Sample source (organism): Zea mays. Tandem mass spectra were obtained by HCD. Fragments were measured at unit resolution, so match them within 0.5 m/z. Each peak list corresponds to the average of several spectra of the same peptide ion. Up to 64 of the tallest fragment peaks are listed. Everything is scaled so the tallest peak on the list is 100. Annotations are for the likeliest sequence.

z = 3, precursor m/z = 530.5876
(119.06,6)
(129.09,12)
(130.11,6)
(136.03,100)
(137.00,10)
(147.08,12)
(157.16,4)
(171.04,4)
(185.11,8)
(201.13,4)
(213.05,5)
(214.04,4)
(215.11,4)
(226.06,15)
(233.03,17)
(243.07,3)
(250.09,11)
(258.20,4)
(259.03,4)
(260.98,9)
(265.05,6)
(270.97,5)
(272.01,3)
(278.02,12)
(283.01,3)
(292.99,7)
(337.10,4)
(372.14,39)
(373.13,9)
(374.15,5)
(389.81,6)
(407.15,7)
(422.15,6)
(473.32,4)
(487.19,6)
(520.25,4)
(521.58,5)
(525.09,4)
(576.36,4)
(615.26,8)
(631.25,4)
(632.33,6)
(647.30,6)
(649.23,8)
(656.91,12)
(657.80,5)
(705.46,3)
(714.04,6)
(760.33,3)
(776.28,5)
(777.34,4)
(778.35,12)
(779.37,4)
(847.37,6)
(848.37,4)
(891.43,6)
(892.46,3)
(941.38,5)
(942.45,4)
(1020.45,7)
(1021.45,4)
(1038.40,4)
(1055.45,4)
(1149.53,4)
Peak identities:
147.08  y1
372.14  y3
487.19  y4
615.26  y5
778.35  y6
389.81  y6++
891.43  y7
1020.45  y8
1149.53  y9
656.91  y10++
278.02  b2
760.33  y6-H2O
260.98  b2-NH3
250.09  a2
129.09  y1-H2O or y2-H2O++
136.03  immonium Y
373.13  y3 M+1
779.37  y6 M+1
892.46  y7 M+1
1021.45  y8 M+1
Ranked matches:
1) YNYEELYKDPQK	99%
Monoisotopic mass: 1588.7409 Da | Stretches of unproven order: Y1-N2, P10-Q11